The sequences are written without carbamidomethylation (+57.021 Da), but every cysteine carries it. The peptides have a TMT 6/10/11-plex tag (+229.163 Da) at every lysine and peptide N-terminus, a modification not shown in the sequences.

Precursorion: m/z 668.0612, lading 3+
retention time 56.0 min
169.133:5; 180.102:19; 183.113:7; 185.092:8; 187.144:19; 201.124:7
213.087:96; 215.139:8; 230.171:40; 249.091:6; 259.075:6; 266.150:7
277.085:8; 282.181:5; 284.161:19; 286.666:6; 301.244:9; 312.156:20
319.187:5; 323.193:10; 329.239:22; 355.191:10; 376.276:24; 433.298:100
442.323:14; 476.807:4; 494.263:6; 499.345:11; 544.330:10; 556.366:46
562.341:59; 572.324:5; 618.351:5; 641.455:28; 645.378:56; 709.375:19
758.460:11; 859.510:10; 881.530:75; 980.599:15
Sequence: VIGGLPDVVTIM[Oxidation]EGK (confidence 0.99)
Elemental formula: C84[13C]8H158N18[15N]2O26S
Mass error: +1.6 ppm
Matched intensity: 86%
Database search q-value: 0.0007
Protein match: Myomesin 2 (Myom2, Q14BI5)
Position in protein: 1346-1360
Residues the ladder does not order: L5-D7, V9-I11
Ion assignments: 433.298 (y2), 213.087 (PD internal), 881.530 (b7), 562.341 (y3), 645.378 (y4-CH4SO), 556.366 (b4), 230.171 (cleaved tag), 376.276 (y1), 329.239 (b1), 312.156 (PDV internal), 709.375 (y4), 187.144 (TI-CO internal), 980.599 (b8), 442.323 (b2), 758.460 (y5-CH4SO), 499.345 (b3), 859.510 (y6-CH4SO), 355.191 (y4²⁺), 544.330 (y3-H2O), 323.193 (y4-CH4SO²⁺), 301.244 (a1), 277.085 (M[Oxidation]E internal), 215.139 (TI internal), 185.092 (PD-CO internal), 201.124 (VT internal), 183.113 (VT-H2O internal), 249.091 (M[Oxidation]E-CO internal), 259.075 (M[Oxidation]E-H2O internal)

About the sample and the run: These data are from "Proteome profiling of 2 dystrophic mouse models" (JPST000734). Species sampled: Mus musculus. Experimental condition: strain: C57BL/6 background; material: tibialis anterior muscle; health: mixed: healthy and Duchenne muscular dystrophy models; multiplexed genotypes: wild type, mdx, mdx52 (3 mice each); fraction: IEF fraction 41. The proteins were cleaved with trypsin. Instrument = Q Exactive; fragmentation = HCD.